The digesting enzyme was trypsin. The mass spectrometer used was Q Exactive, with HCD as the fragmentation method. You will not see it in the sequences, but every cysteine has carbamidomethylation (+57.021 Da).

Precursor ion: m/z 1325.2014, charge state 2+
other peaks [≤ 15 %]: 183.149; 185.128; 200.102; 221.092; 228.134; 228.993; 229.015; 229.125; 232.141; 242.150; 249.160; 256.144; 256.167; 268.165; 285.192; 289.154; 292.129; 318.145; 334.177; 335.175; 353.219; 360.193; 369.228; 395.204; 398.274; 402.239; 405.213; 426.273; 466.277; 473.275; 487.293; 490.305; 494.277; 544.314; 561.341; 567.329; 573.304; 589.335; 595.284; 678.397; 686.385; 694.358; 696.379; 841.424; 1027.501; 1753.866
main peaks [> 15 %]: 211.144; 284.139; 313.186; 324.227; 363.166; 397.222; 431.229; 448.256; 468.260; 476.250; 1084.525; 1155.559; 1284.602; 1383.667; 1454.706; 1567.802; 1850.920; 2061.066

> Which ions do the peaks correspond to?
y2 = 232.141 | y3 = 395.204 | y5 = 595.284 | y6 = 694.358 | y7 = 841.424 | y8 = 1027.501 | y9 = 1084.525 | y10 = 1155.559 | y11 = 1284.602 | y12 = 1383.667 | y13 = 1454.706 | y14 = 1567.802 | y15 = 1753.866 | y16 = 1850.920 | y18 = 2061.066 | b3 = 256.167 | b5 = 476.250 | b6 = 589.335 | b7 = 686.385 | a5 = 448.256 | a6 = 561.341 | internal-IP-CO = 183.149 | internal-AL = 185.128 | internal-IP = 211.144 | internal-YG = 221.092 | internal-PW-CO = 256.144 | internal-GIP = 268.165 | internal-PW = 284.139 | internal-IPL = 324.227 | internal-LYG = 334.177 | internal-LPW = 397.222 | internal-ALYG = 405.213 | internal-YGIP = 431.229 | internal-PWIA = 468.260 | internal-PLPW = 494.277 | internal-PWIAV = 567.329 | internal-PLPWIA = 678.397

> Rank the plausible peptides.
{"AALYGIPLPWIAVEAGWFVAEYGR": "99%"}

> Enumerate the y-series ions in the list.
y2, y3, y5, y6, y7, y8, y9, y10, y11, y12, y13, y14, y15, y16 and y18.